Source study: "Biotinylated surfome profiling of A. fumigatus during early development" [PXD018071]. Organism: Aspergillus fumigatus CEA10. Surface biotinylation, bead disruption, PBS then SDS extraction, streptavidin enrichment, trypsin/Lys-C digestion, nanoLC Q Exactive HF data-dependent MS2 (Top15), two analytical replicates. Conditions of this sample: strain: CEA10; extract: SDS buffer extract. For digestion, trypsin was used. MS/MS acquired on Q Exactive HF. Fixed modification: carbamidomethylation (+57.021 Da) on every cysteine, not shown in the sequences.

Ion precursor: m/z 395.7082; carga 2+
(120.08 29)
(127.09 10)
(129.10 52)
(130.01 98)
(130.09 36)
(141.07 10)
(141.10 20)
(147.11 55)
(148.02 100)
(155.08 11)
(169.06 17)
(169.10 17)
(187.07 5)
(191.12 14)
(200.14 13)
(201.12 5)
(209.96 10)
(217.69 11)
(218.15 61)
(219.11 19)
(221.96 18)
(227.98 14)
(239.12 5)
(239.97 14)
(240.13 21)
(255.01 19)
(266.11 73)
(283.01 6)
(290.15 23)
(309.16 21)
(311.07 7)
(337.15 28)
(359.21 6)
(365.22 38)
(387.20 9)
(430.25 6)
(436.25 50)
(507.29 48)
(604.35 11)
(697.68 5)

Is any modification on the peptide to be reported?
No, none.

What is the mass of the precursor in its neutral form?
789.402 Da, the result of (m/z minus 1.00728) times 2.

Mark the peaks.
y1 +K at 147.11, y2 +A at 218.15, y3 +F at 365.22, y4 +A at 436.25, y5 +A at 507.29, y6 +P at 604.35, b2 +EG at 187.07, y1-H2O at 129.10, y1-NH3 at 130.09, y2-H2O at 200.14, y2-NH3 at 201.12, b2-H2O at 169.06, b3-H2O at 266.11, b4-H2O at 337.15, GP-CO internal at 127.09, PA-CO internal at 141.10, GP internal at 155.08, PA internal at 169.10, AF-CO internal at 191.12, AF internal at 219.11, PAA internal at 240.13, AAF internal at 290.15, PAAF internal at 387.20, immonium F at 120.08

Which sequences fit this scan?
EGPAAFAK (firm, 99%)

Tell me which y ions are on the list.
y1, y2, y3, y4, y5 and y6.

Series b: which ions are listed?
b2.

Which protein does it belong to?
Pyruvate carboxylase (KXV57_001557, A0A8H4IDC9), residues 564 to 571.

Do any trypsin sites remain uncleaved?
No.